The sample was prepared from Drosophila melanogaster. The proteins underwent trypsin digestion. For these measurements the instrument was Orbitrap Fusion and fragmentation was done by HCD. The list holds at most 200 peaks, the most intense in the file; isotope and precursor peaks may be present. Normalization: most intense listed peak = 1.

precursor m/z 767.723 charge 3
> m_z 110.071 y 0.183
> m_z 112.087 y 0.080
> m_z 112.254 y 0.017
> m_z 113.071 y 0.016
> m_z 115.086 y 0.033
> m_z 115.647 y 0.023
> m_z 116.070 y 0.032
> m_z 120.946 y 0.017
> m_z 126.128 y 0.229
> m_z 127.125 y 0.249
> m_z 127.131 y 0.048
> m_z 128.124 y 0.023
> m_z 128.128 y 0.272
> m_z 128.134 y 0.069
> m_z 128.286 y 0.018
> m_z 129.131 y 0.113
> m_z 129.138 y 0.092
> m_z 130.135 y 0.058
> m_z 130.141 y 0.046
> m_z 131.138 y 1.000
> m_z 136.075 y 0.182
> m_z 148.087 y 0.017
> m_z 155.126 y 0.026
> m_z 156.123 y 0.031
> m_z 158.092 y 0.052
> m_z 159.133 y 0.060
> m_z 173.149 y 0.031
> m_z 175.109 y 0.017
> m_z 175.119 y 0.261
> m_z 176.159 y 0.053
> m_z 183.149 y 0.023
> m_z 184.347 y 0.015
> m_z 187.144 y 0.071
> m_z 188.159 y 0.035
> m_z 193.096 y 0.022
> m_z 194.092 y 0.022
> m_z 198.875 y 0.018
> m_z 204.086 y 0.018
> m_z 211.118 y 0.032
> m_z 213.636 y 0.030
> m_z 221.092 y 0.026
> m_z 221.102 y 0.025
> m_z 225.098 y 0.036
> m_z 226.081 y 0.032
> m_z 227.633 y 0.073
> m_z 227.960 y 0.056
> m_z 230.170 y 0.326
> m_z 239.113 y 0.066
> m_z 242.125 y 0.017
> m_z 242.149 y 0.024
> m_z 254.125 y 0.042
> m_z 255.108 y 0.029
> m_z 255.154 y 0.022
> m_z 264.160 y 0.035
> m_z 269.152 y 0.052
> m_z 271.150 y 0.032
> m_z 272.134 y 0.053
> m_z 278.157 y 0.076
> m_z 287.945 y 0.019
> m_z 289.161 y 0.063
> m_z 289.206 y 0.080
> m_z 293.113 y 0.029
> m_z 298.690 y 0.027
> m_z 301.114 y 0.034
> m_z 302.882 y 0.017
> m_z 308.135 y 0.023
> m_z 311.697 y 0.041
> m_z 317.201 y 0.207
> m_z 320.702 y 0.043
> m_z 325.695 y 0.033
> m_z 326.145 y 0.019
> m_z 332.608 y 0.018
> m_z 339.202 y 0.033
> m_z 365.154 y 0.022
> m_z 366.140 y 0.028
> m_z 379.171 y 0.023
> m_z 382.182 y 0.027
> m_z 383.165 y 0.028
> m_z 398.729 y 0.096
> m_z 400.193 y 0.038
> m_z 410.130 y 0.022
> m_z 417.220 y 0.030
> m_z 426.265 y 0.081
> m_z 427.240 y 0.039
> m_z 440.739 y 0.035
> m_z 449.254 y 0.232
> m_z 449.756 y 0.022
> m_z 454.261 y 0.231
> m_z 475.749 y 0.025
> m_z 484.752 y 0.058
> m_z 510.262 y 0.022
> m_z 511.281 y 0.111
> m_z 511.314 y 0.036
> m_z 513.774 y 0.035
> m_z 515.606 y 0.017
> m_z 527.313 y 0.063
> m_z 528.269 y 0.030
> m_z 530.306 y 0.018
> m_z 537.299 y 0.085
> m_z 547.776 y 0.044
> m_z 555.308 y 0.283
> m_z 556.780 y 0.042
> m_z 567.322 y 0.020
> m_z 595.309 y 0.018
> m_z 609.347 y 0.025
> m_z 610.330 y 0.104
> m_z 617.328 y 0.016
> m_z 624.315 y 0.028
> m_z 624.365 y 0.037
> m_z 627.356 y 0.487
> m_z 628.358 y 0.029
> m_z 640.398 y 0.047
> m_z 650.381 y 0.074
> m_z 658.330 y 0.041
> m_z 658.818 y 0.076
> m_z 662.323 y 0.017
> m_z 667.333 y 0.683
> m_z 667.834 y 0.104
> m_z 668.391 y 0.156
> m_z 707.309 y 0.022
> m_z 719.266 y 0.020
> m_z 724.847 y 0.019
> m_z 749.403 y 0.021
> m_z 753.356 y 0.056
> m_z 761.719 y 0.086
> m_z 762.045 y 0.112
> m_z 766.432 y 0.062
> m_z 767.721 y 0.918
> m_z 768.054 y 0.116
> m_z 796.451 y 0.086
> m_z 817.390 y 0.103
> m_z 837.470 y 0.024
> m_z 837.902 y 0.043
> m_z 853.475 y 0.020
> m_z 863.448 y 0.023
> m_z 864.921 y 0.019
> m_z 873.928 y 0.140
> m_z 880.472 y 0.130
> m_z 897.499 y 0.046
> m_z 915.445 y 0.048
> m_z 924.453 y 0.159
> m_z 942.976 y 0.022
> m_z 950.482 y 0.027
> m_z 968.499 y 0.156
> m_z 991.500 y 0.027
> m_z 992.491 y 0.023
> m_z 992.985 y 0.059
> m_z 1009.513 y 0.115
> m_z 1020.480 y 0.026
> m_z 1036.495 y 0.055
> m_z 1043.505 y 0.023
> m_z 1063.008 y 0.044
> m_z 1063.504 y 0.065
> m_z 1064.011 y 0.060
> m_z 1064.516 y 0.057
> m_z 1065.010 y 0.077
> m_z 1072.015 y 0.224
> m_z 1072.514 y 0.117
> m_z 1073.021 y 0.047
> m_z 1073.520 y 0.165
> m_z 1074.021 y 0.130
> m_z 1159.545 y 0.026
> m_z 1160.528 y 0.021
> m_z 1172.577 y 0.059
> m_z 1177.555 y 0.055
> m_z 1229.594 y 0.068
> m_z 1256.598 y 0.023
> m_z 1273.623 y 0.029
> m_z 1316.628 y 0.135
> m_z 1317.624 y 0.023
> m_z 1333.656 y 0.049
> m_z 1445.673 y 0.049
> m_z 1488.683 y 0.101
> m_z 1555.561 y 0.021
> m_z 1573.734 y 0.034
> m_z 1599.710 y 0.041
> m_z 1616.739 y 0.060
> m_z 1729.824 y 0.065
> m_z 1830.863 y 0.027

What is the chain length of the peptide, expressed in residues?
Length: 18 residues.

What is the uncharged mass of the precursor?
The calculation (m/z − 1.00728) × 3 returns 2300.147 Da.

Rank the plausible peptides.
[TMT6plex]-SHTIQGDSGYENRPLQNR (secure)

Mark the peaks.
110.071	immonium H
112.087	immonium R-NH3
126.128	tag reporter
127.125	tag reporter
127.131	tag reporter
128.124	tag reporter
128.128	tag reporter
128.134	tag reporter
129.131	tag reporter
129.138	tag reporter
130.135	tag reporter
130.141	tag reporter
131.138	tag reporter
136.075	immonium Y
158.092	y1-NH3
175.119	y1
193.096	internal-GY-CO
211.118	internal-HT-CO
221.092	internal-GY
221.102	internal-HT-H2O
227.633	b2^2
230.170	whole tag
239.113	internal-HT
242.149	internal-IQ
269.152	b3-H2O^2
271.150	y2-H2O
272.134	y2-NH3
278.157	b3^2
289.161	y2
289.206	a1
293.113	internal-YE
301.114	internal-QGD
317.201	b1
325.695	b4-H2O^2
339.202	internal-PLQ
398.729	b5^2
400.193	y3-NH3
417.220	y3
426.265	a2
427.240	b6^2
440.739	y7-NH3^2
449.254	y7^2
449.756	y7^2+i
454.261	b2
475.749	b7-H2O^2
484.752	b7^2
513.774	y8^2
527.313	a3
528.269	b8^2
530.306	y4
537.299	b3-H2O
547.776	b9-H2O^2
555.308	b3
556.780	b9^2
595.309	y9^2
610.330	y5-NH3
627.356	y5
628.358	y5+i
640.398	a4
650.381	b4-H2O
658.330	y11-H2O^2
658.818	y11-NH3^2
662.323	y17^3
667.333	y11^2
667.834	y11^2+i
668.391	b4
724.847	y12^2
753.356	y13^2
761.719	prec-H2O^3
767.721	prec^3
768.054	prec^3+i
796.451	b5
817.390	y14^2
837.902	b13^2
853.475	b6
864.921	y15-H2O^2
873.928	y15^2
880.472	y7-NH3
897.499	y7
915.445	y16-H2O^2
924.453	y16^2
942.976	b15^2
950.482	b7-H2O
968.499	b7
992.985	y17^2
1009.513	y8-NH3
1172.577	y9-NH3
1229.594	y10-NH3
1316.628	y11-NH3
1317.624	y11-NH3+i
1333.656	y11
1488.683	y13-NH3
1616.739	y14-NH3
1729.824	y15-NH3
1830.863	y16-NH3